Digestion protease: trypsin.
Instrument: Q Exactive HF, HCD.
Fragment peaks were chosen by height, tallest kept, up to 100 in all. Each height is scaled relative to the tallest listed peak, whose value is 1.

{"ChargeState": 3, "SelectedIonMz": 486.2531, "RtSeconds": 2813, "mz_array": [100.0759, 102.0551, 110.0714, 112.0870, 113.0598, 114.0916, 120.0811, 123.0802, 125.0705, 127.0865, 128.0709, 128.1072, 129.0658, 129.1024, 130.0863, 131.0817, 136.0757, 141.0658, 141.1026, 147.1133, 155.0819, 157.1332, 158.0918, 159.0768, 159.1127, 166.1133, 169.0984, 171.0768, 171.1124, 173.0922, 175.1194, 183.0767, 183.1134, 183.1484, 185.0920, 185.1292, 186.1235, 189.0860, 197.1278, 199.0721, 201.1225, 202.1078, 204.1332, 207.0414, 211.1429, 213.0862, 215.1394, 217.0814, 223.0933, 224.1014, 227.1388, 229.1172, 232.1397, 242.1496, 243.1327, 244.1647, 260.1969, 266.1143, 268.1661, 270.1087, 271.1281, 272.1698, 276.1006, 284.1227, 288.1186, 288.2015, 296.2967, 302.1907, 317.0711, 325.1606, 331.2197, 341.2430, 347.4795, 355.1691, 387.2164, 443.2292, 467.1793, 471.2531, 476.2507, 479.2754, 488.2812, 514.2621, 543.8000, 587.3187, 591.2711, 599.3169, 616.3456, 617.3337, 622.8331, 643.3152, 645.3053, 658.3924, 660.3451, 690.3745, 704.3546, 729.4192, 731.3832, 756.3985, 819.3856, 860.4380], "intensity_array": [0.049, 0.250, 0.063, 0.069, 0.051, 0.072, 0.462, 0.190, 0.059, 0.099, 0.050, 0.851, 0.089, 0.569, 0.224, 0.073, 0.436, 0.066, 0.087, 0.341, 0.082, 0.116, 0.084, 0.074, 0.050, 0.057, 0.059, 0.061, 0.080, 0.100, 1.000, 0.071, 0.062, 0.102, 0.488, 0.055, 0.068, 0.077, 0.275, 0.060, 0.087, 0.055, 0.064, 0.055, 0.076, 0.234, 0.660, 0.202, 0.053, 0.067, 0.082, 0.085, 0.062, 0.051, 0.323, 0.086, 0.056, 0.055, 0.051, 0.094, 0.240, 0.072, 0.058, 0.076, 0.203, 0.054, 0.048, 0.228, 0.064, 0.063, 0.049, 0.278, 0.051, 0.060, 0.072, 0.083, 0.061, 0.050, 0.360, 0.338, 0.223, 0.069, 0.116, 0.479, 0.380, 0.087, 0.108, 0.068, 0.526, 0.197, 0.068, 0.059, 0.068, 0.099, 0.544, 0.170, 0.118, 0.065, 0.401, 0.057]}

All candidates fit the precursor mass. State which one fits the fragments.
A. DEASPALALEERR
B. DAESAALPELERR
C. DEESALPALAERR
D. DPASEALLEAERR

Which one? D, DPASEALLEAERR.

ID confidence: very high, 99%
Fragment annotation:
- 175.1194: y1 +R
- 331.2197: y2 +R
- 166.1133: y2^2
- 660.3451: y5 +EAE
- 387.2164: y6^2 +L
- 479.2754: y8^2 +AL
- 543.8000: y9^2 +E
- 587.3187: y10^2 +S
- 622.8331: y11^2 +A
- 213.0862: b2 +DP
- 284.1227: b3 +A
- 158.0918: y1-NH3
- 443.2292: y3-NH3
- 643.3152: y5-NH3
- 756.3985: y6-NH3
- 266.1143: b3-H2O
- 185.0920: a2
- 270.1087: int(ASE-H2O)
- 288.1186: int(ASE)
- 102.0551: E immonium
- 112.0870: R-NH3 immonium